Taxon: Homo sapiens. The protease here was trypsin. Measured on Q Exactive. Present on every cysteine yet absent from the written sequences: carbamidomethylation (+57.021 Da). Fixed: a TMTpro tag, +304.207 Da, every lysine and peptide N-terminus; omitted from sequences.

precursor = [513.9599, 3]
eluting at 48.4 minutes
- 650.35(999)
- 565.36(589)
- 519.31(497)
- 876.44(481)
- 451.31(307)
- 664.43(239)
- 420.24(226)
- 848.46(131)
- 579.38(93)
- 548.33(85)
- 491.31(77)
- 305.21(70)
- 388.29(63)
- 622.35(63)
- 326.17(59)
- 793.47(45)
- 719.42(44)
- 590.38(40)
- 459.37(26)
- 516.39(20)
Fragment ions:
* 451.31 = y1 +K
* 565.36 = y2 +N
* 664.43 = y3 +V
* 793.47 = y4 +E
* 420.24 = b1 +D
* 519.31 = b2 +V
* 650.35 = b3 +M
* 876.44 = b5 +PE
* 548.33 = y2-NH3
* 491.31 = a2
* 622.35 = a3
* 326.17 = int PEV
* 305.21 = cleaved tag
Rank 1: DVMPEVNK
Reliability: confident
Chemical formula: C55[13C]14H116N12[15N]4O20S
Calculated monoisotopic mass: 1538.8624 Da
Bond coverage: 7 of 7
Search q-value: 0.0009
Protein match: Glucose-6-phosphate isomerase (GPI, P06744)
Organism: Homo sapiens
Measured neutral mass: 1538.858 Da
Order not shown by the fragments: none